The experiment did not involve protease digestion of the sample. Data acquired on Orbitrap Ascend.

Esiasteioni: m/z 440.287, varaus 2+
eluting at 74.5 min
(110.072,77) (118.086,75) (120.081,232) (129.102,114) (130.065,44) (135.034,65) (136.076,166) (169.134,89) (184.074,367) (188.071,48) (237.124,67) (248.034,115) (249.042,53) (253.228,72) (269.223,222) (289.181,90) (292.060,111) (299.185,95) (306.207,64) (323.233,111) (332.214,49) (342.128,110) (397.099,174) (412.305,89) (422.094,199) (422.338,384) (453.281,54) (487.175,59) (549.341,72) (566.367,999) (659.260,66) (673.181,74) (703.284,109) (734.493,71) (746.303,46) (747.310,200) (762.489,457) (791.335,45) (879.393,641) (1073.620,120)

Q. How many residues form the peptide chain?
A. Its length is 8 residues.

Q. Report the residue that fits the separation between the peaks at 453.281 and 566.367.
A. For a gap of 113.086, the match is leucine or isoleucine (L/I), with residue mass 113.084.

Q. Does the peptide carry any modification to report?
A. No, nothing to report.

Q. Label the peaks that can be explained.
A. 118.086: y1, 453.281: b4, 566.367: b5, 332.214: b6^2+, 762.489: b7, 549.341: b5-17, 734.493: a7

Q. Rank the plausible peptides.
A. KPINLPVV
ID confidence: 98%
Other possibilities: nothing close

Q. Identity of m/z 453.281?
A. That peak, m/z 453.281, is b4: the first 4 residues (KPIN), charge 1+.

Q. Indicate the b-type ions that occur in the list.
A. b4, b5, b6 and b7.

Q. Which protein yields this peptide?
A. U11/U12 small nuclear ribonucleoprotein 35 kDa protein (SNRNP35, Q16560), residues 164 to 171.